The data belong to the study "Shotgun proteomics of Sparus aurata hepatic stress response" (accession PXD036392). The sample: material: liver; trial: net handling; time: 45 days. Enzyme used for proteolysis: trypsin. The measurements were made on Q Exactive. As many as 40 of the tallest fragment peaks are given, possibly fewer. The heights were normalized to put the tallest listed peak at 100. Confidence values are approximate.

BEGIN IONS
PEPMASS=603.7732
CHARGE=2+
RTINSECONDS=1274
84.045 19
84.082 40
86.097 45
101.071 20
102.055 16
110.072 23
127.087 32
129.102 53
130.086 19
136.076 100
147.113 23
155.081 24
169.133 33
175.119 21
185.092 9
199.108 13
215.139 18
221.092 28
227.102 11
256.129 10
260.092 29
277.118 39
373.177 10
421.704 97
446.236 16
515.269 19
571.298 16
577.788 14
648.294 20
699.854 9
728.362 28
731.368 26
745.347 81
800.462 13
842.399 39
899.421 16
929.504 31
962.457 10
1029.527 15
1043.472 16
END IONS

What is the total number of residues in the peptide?
Number of residues: 12.

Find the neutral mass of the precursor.
1205.532 Da, found by subtracting 1.00728 from the m/z and multiplying the difference by 2.

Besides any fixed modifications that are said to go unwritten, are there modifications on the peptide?
The answer is no.

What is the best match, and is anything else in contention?
YGSGPPSDAAER
Confidence: near certain, 99%

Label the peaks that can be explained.
84.05 -> imm. E-18, 102.06 -> imm. E, 127.09 -> internal GP-28, 136.08 -> imm. Y, 155.08 -> internal GP, 175.12 -> y1, 185.09 -> internal PS, 221.09 -> b2, 373.18 -> y7^2, 421.70 -> y8^2, 446.24 -> y4, 648.29 -> y6, 745.35 -> y7, 842.40 -> y8, 899.42 -> y9, 1043.47 -> y11